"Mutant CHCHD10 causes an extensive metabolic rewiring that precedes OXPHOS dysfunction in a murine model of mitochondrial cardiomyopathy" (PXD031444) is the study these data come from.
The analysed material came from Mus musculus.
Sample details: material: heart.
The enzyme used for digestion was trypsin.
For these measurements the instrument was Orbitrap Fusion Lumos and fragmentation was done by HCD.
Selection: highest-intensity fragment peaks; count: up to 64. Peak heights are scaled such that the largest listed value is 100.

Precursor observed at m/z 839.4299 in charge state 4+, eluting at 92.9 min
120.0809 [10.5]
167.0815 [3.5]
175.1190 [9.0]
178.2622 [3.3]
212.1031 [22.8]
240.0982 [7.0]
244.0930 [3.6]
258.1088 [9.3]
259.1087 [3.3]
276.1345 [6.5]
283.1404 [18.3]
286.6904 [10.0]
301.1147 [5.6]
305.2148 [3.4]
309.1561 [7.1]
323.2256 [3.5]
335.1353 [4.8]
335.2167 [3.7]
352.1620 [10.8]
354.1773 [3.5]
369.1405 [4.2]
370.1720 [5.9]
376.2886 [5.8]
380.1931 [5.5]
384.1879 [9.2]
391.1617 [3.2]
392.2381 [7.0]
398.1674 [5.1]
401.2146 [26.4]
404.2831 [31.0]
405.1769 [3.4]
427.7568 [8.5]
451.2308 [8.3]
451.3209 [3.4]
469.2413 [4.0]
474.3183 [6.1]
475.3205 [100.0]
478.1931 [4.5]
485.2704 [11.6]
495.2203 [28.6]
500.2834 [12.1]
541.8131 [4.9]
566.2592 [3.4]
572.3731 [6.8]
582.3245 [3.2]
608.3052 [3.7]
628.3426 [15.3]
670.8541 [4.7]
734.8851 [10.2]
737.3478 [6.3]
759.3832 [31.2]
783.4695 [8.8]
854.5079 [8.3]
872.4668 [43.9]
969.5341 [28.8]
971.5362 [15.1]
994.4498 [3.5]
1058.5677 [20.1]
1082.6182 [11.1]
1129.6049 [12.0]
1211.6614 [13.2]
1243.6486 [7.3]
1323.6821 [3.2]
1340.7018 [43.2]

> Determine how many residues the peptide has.
28 residues.

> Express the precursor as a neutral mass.
Take the m/z, subtract 1.00728, multiply what remains by 4, and you get 3353.690 Da.

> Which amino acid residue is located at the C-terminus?
It is arginine (R).

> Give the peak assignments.
175.1190	y1 +R
401.2146	y3 +PE
500.2834	y4 +V
628.3426	y5 +Q
759.3832	y6 +M
380.1931	y6++
872.4668	y7 +I
971.5362	y8 +V
1058.5677	y9 +S
1129.6049	y10 +A
1243.6486	y11 +N
1340.7018	y12 +P
670.8541	y12++
404.2831	b1 +[+304.2071]-V
475.3205	b2 +A
572.3731	b3 +P
783.4695	b5 +PN
854.5079	b6 +A
969.5341	b7 +D
1082.6182	b8 +L
1211.6614	b9 +E
384.1879	y3-NH3
1323.6821	y12-NH3
376.2886	a1
212.1031	internal PN
240.0982	internal EQ-H2O
244.0930	internal QD
258.1088	internal EQ
276.1345	internal FQ
283.1404	internal PNA
301.1147	internal NAD
309.1561	internal PPN
370.1720	internal PNAS
391.1617	internal FQD
398.1674	internal PNAD
405.1769	internal QEF
469.2413	internal PNASV
495.2203	internal PPNAD
582.3245	internal PNASVI
608.3052	internal PPNADL
120.0809	F immonium
305.2148	tag ion

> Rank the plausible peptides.
[+304.2071]-VAPPNADLEQEFQDGVPNASVIMQVPER
Confidence: confident

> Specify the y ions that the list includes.
y1, y3, y4, y5, y6, y7, y8, y9, y10, y11 and y12.

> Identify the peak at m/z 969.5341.
The signal at m/z 969.5341 is annotated b7: the first 7 residues (VAPPNAD), charge 1+.

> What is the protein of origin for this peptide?
Mitochondrial fission factor (Mff, Q6PCP5), residues 29 to 56.